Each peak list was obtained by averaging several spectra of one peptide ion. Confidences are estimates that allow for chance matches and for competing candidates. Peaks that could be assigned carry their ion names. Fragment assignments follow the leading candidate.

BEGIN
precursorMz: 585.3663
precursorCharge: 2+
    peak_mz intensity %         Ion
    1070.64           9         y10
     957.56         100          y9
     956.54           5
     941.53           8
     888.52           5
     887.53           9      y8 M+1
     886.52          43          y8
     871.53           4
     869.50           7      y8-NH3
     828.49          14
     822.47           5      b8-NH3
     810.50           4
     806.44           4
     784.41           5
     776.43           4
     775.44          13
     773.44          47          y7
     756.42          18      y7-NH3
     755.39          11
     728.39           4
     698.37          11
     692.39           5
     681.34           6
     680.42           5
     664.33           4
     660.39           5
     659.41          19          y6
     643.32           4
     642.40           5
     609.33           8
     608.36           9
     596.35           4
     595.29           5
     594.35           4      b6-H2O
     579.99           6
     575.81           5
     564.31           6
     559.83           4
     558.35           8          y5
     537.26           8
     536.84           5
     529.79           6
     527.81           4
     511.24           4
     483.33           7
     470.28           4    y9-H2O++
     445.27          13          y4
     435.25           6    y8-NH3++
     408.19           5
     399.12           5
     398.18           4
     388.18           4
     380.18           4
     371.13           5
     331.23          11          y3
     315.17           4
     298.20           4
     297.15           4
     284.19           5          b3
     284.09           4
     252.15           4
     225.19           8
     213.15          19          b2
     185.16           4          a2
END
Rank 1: VLALNTLNALK - 99%
Chemical formula: C53H96N14O15
Calculated mass: 1168.7180 Da
Matched intensity: 56%
Cleavages seen: 8 of 10
Residues whose order the peaks leave open: A9-K11

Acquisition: This sample is of Zea mays origin. Fragmentation type: CID.